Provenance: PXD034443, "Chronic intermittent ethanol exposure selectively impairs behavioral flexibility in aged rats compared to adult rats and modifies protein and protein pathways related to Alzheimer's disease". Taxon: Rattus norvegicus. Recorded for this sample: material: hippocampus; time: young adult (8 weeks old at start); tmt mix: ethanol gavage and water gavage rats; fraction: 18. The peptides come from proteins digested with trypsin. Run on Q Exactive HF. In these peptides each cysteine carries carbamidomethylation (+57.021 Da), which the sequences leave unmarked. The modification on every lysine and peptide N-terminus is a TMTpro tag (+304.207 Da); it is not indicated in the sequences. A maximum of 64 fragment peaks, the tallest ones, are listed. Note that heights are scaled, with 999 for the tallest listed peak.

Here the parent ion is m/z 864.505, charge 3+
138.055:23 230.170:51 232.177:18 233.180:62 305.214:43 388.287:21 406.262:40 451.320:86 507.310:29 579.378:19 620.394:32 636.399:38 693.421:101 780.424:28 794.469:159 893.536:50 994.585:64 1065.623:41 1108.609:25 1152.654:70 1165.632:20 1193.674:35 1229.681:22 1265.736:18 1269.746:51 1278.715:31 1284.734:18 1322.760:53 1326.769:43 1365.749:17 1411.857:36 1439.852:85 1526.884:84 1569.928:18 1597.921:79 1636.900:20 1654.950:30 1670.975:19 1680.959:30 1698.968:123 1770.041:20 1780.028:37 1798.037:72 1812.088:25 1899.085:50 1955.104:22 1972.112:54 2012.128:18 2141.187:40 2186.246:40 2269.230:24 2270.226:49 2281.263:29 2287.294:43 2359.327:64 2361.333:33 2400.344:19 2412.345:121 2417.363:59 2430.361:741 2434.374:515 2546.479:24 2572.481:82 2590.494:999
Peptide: TTICGKGLSATVTGGQK
Assignment confidence: 99%
PTMs: only the fixed ones
Calculated monoisotopic mass: 2590.4934 Da
Intensity explained: 35%
Bond coverage: 15 of 16
Peak identities: {"305.214": "whole tag", "406.262": "b1", "451.320": "y1", "507.310": "b2", "579.378": "y2", "620.394": "b3", "636.399": "y3", "693.421": "y4", "780.424": "b4", "794.469": "y5", "893.536": "y6", "994.585": "y7", "1065.623": "y8", "1152.654": "y9", "1265.736": "y10", "1269.746": "b6", "1322.760": "y11", "1326.769": "b7", "1411.857": "a8", "1439.852": "b8", "1526.884": "b9", "1569.928": "a10", "1597.921": "b10", "1670.975": "a11", "1680.959": "b11-H2O", "1698.968": "b11", "1770.041": "a12", "1780.028": "b12-H2O", "1798.037": "b12", "1812.088": "y13", "1899.085": "b13", "1972.112": "y14", "2141.187": "b16", "2186.246": "y16"}